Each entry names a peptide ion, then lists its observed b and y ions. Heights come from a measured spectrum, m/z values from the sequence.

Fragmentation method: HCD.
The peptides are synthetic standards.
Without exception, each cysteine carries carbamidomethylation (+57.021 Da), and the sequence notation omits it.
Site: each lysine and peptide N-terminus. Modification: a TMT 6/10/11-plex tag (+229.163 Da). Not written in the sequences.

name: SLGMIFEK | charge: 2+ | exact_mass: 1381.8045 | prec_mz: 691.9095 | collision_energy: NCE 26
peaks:
[317.202,430] = b1
[376.276,889] = y1
[430.286,769] = b2
[487.308,310] = b3
[505.318,350] = y2
[618.348,599] = b4
[652.387,999] = y3
[731.432,619] = b5
[765.471,480] = y4
[878.501,240] = b6
[896.511,230] = y5
[953.533,759] = y6
[1007.543,579] = b7
[1066.617,360] = y7

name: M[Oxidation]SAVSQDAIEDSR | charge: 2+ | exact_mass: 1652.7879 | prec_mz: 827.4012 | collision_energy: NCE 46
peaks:
[175.119,230] = y1
[262.151,999] = y2
[377.178,80] = y3
[464.238,20] = b2
[506.221,20] = y4
[535.275,40] = b3
[619.305,20] = y5
[634.343,30] = b4
[690.342,210] = y6
[805.369,20] = y7
[933.427,10] = y8
[1020.459,20] = y9
[1190.565,30] = y11
[1277.625,20] = b10

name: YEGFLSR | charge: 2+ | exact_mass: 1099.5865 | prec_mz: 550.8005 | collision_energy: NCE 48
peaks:
[175.119,969] = y1
[262.151,160] = y2
[375.235,70] = y3
[393.234,340] = b1
[522.276,430] = b2
[579.298,999] = b3
[708.367,80] = y6
[726.366,290] = b4
[839.450,30] = b5

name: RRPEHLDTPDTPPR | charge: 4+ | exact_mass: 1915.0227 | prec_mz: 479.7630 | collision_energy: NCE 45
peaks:
[175.119,959] = y1
[185.116,160] = y3^2
[193.639,10] = b1^2
[256.827,30] = b4^3
[271.690,30] = b2^2
[272.172,619] = y2
[302.514,150] = b5^3
[320.216,50] = b3^2
[340.208,70] = b6^3
[341.680,40] = y6^2
[369.224,979] = y3
[378.551,340] = b7^3
[384.738,669] = b4^2
[386.271,70] = b1
[453.267,589] = b5^2
[470.272,999] = y4
[509.809,240] = b6^2
[542.372,60] = b2
[567.323,949] = b7^2
[585.299,300] = y5
[682.352,150] = y6
[723.886,40] = b10^2
[768.468,100] = b4
[783.400,20] = y7
[871.463,40] = b13^2
[905.527,20] = b5

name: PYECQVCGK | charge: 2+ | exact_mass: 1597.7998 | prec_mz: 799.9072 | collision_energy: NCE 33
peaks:
[376.276,420] = y1
[433.297,599] = y2
[490.286,390] = b2
[593.328,999] = y3
[619.329,679] = b3
[692.396,440] = y4
[779.360,230] = b4
[820.455,300] = y5
[907.418,629] = b5
[980.485,639] = y6
[1006.487,440] = b6
[1109.528,300] = y7
[1166.517,140] = b7
[1223.539,120] = b8
[1272.591,180] = y8

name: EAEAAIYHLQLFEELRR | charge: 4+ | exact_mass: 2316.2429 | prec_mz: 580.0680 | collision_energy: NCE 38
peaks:
[175.119,260] = y1
[222.656,160] = y3^2
[287.177,90] = y4^2
[359.213,60] = b1
[425.233,50] = y6^2
[430.250,90] = b2
[444.304,40] = y3
[447.586,390] = y10^3
[481.775,70] = y7^2
[501.940,140] = y11^3
[539.635,20] = y12^3
[545.804,310] = y8^2
[557.790,90] = b8^2
[559.292,350] = b3
[573.347,70] = y4
[602.346,869] = y9^2
[614.332,50] = b9^2
[630.330,589] = b4
[670.875,769] = y10^2
[678.361,60] = b10^2
[701.367,999] = b5
[734.904,40] = b11^2
[752.407,739] = y11^2
[808.949,160] = y12^2
[814.451,460] = b6
[844.468,80] = y13^2
[849.458,40] = y6
[879.986,50] = y14^2
[944.507,20] = y15^2
[962.542,30] = y7
[977.514,180] = b7
[980.026,20] = y16^2

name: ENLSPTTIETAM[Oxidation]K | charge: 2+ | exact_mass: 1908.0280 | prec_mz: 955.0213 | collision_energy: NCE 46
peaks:
[359.213,679] = b1
[376.276,230] = y1
[473.256,999] = b2
[523.311,10] = y2
[586.340,390] = b3
[673.372,440] = b4
[770.425,20] = b5
[871.472,60] = b6
[972.520,60] = b7
[1085.604,20] = b8
[1214.647,20] = b9

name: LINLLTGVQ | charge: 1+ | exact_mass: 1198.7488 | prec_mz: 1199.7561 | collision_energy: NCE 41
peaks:
[147.076,50] = y1
[246.145,10] = y2
[343.254,879] = b1
[456.338,480] = b2
[570.381,999] = b3
[683.465,250] = b4
[796.549,70] = b5
[897.597,20] = b6
[954.619,10] = b7